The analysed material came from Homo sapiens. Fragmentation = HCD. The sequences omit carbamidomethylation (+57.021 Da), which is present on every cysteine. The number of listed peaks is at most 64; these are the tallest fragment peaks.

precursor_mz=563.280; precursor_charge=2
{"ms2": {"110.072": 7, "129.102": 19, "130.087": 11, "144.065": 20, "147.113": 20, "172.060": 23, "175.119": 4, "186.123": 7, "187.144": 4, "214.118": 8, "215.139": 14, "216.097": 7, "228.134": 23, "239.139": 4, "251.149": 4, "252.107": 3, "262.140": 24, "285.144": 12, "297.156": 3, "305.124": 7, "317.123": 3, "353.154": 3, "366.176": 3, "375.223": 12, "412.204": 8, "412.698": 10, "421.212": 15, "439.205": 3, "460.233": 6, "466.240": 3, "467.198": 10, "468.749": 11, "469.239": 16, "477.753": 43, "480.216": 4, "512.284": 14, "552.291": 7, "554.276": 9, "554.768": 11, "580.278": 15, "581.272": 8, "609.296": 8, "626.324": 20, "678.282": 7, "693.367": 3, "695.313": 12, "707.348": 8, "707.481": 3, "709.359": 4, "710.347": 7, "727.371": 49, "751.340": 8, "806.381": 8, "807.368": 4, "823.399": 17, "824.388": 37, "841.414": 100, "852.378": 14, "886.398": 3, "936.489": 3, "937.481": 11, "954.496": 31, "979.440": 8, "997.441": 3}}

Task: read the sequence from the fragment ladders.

The precursor is at m/z 563.280, its charge is 2+, and its neutral mass is 1124.545 Da.

y-ion series, C-terminus onward, starting at 19.018 (water plus a proton):
y1 147.113: +128.095 = K
y2 262.140: +115.027 = D
y3 375.223: +113.083 = L/I
y4 512.284: +137.061 = H
y5 626.324: +114.040 = N
y6 727.371: +101.047 = T
y7 841.414: +114.043 = N
y8 954.496: +113.082 = L/I
What remains between the final y ion and the whole peptide (MH+)? 171.06 = tentatively G + N, order unknown

b ladder as read from the N-terminus, with a proton (1.007) as the base:
b(n) 172.060: +171.053 = tentatively G + N, order unknown
b(n) 285.144: +113.084 = L/I
b(n) 751.340: +466.196 = an open gap
b(n) 979.440: +228.100 = tentatively D + L/I, or E + V, or M + P, or N + N, order unknown
Spacing between the final b ion and MH+ minus water: 128.10 = K

So far the sequence reads [171.053 Da]LNTNHLDK, with masses in place of the unread parts. L = Leu or Ile.

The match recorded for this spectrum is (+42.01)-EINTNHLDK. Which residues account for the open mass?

171.053 Da is (+42.01)-E, whose residues add up to 171.053.
The peptide's calculated mass is 1124.546 Da.

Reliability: 0.99
Ions assigned: {"imm(H)": 110.072, "y1-H2O": 129.102, "y1-NH3": 130.087, "a1": 144.065, "y1": 147.113, "b1": 172.060, "NT internal": 216.097, "IN internal": 228.134, "HL internal": 251.149, "NH internal": 252.107, "y2": 262.140, "b2": 285.144, "TNH internal": 353.154, "HLD internal": 366.176, "y3": 375.223, "y7-H2O++": 412.204, "y7-NH3++": 412.698, "y7++": 421.212, "TNHL internal": 466.240, "NTNH internal": 467.198, "y8-H2O++": 468.749, "y8-NH3++": 469.239, "y8++": 477.753, "NHLD internal": 480.216, "y4": 512.284, "precursor-H2O++": 554.276, "precursor-NH3++": 554.768, "y5-NH3": 609.296, "y5": 626.324, "y6-H2O": 709.359, "y6-NH3": 710.347, "y6": 727.371, "b6": 751.340, "y7-H2O": 823.399, "y7-NH3": 824.388, "y7": 841.414, "y8-H2O": 936.489, "y8-NH3": 937.481, "y8": 954.496, "b8": 979.440}